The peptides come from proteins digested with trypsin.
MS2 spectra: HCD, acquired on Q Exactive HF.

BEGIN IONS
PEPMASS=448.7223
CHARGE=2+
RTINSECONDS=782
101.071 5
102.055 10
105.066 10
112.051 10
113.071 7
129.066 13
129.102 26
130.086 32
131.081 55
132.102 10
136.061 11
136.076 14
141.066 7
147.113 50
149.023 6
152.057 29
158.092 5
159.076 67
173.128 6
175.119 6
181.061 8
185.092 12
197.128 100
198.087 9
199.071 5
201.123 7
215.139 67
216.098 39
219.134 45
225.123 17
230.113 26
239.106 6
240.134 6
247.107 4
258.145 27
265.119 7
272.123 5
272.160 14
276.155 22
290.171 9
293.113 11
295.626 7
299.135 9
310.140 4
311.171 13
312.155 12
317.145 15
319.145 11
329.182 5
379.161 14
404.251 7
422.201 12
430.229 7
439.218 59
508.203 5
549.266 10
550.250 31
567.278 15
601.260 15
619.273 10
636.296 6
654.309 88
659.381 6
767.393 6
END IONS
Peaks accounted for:
147.113	y1
276.155	y2
439.218	y3
567.278	y4
654.309	y5
767.393	y6
129.102	y1-H2O
130.086	y1-NH3
258.145	y2-H2O
549.266	y4-H2O
550.250	y4-NH3
636.296	y5-H2O
319.145	y5-NH3^2
225.123	b2-H2O
312.155	b3-H2O
102.055	a1
215.139	a2
173.128	int(LS-CO)
198.087	int(SQ-H2O)
201.123	int(LS)
216.098	int(SQ)
265.119	int(YE-CO)
293.113	int(YE)
311.171	int(LSQ-H2O)
329.182	int(LSQ)
379.161	int(SQY)
508.203	int(SQYE)
101.071	imm. Q
136.076	imm. Y
Shortlist:
1. ELSQYEK (confidence 99%)
PTMs: none
Theoretical neutral mass: 895.4287 Da
Intensity explained: 52%
Bonds covered: 6 of 6
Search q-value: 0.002
Observed mass: 895.430 Da